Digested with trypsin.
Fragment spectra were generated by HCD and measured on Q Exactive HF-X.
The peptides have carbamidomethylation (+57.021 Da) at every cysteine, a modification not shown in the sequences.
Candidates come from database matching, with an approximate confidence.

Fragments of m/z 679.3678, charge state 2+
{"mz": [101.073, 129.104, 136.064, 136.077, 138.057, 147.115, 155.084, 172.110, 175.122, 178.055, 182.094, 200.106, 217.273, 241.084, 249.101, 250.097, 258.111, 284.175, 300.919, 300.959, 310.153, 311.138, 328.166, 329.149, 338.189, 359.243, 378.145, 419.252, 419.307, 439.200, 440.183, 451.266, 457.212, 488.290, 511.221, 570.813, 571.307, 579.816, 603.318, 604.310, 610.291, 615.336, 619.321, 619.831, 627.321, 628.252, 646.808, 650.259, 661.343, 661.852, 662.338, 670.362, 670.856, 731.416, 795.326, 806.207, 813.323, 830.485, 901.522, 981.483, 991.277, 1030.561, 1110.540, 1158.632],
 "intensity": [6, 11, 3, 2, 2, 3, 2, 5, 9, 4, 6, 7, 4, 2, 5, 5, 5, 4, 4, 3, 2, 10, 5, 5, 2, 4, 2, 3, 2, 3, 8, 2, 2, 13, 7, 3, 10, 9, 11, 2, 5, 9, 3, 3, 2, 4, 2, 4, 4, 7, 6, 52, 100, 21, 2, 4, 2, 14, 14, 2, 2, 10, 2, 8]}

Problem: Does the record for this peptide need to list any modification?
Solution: No, there is none to report.

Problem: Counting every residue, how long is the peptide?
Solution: 12 residues in total.

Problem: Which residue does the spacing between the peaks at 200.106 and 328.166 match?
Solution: For a gap of 128.060, the match is glutamine (Q), with residue mass 128.059.

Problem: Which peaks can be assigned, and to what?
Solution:
175.122 y1 +R
359.243 y3 +AI
488.290 y4 +E
603.318 y5 +D
731.416 y6 +K
830.485 y7 +V
901.522 y8 +A
451.266 y8^2
1030.561 y9 +E
1158.632 y10 +Q
579.816 y10^2
615.336 y11^2 +A
200.106 b2 +QA
328.166 b3 +Q
457.212 b4 +E
627.321 b6 +AV
570.813 y10-H2O^2
571.307 y10-NH3^2
182.094 b2-H2O
310.153 b3-H2O
311.138 b3-NH3
439.200 b4-H2O
440.183 b4-NH3
511.221 b5-NH3
610.291 b6-NH3
981.483 b9-H2O
101.073 a1
172.110 a2
670.362 p-H2O^2
670.856 p-NH3^2
258.111 internal QE
329.149 internal AQE

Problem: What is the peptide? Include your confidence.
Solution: QAQEAVKDEAIR
Estimated probability: 0.99

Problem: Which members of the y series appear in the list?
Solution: y1, y3, y4, y5, y6, y7, y8, y9, y10 and y11.

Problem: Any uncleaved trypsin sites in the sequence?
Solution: 1, located after K7.